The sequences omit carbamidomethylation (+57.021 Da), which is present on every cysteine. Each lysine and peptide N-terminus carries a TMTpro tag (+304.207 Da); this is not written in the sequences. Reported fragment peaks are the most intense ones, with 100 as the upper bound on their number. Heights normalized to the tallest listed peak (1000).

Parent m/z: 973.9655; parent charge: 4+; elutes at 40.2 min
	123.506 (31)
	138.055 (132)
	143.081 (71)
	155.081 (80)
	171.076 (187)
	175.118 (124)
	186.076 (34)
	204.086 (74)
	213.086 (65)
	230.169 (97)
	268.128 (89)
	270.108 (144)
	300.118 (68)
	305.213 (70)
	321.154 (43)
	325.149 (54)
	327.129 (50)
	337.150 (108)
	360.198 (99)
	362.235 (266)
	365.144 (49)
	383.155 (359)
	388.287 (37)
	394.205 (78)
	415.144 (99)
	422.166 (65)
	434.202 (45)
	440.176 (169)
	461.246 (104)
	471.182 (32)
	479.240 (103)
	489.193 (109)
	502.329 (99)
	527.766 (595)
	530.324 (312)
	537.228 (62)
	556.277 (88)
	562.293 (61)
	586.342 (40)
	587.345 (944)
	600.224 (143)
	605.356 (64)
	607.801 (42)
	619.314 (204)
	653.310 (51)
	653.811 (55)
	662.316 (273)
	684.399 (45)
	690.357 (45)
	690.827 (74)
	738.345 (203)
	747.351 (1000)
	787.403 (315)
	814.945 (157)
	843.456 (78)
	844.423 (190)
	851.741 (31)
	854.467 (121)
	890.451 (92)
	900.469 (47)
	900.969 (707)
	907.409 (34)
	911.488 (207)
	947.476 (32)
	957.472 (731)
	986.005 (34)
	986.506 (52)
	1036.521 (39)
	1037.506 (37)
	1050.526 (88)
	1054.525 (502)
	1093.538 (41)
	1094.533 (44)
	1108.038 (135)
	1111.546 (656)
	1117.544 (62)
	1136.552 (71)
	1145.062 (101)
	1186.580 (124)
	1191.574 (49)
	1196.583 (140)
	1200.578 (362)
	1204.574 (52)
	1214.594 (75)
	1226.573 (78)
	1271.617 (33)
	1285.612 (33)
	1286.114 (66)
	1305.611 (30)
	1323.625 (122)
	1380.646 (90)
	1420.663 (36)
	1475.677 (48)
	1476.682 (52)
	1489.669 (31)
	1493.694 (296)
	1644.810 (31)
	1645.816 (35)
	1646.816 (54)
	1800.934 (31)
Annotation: y1 at 175.118 | y3 at 360.198 | y4 at 461.246 | y5 at 562.293 | y6 at 619.314 | y7 at 690.357 | y8 at 787.403 | y8^2 at 394.205 | y9 at 844.423 | y10 at 957.472 | y10^2 at 479.240 | y11 at 1054.525 | y11^2 at 527.766 | y12 at 1111.546 | y12^2 at 556.277 | y13 at 1226.573 | y14 at 1323.625 | y14^2 at 662.316 | y15 at 1380.646 | y15^2 at 690.827 | y16 at 1493.694 | y16^2 at 747.351 | b1 at 362.235 | b3 at 530.324 | b4 at 587.345 | b5 at 684.399 | b7 at 854.467 | b8 at 911.488 | b11 at 1196.583 | b12^2 at 814.945 | b13^2 at 843.456 | b14 at 1800.934 | b14^2 at 900.969 | b16^2 at 986.005 | b17^2 at 1050.526 | b18^2 at 1108.038 | b19^2 at 1136.552 | b20^2 at 1200.578 | b22^2 at 1285.612 | y11-H2O at 1036.521 | y11-NH3 at 1037.506 | y12-H2O at 1093.538 | y14-H2O at 1305.611 | y14-H2O^2 at 653.310 | y16-H2O at 1475.677 | y16-H2O^2 at 738.345 | b20-H2O^2 at 1191.574 | a3 at 502.329 | internal-P(+15.99)G-CO at 143.081 | internal-GP at 155.081 | internal-P(+15.99)G at 171.076 | internal-PD at 213.086 | internal-GPP(+15.99) at 268.128 | internal-GPD at 270.108 | internal-P(+15.99)GE at 300.118 | internal-GPP(+15.99)G at 325.149 | internal-GPDG at 327.129 | internal-P(+15.99)GPD at 383.155 | internal-DP(+15.99)GE at 415.144 | internal-P(+15.99)GPDG at 440.176 | internal-P(+15.99)GPDGP at 537.228 | internal-P(+15.99)GEDGQ at 600.224 | internal-GDK at 605.356 | internal-P(+15.99)GDKGD at 890.451 | whole tag at 305.213 | y14-H2O^2 iso1 at 653.811 | b16^2 iso1 at 986.506 | y12-H2O iso1 at 1094.533 | b22^2 iso1 at 1286.114 | y16-H2O iso1 at 1476.682
Proposed sequence: GPAGPP(+15.99)GGP(+15.99)GDKGDP(+15.99)GEDGQP(+15.99)GPDGPP(+15.99)GPAGTTGQR (prob. 75%) or anything else (prob. 25%)
Observed mass: 3891.833 Da

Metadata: Sample origin: Homo sapiens. Enzymatic digestion was performed using trypsin. Fragmentation was carried out by HCD, with Orbitrap Exploris 480 as the instrument.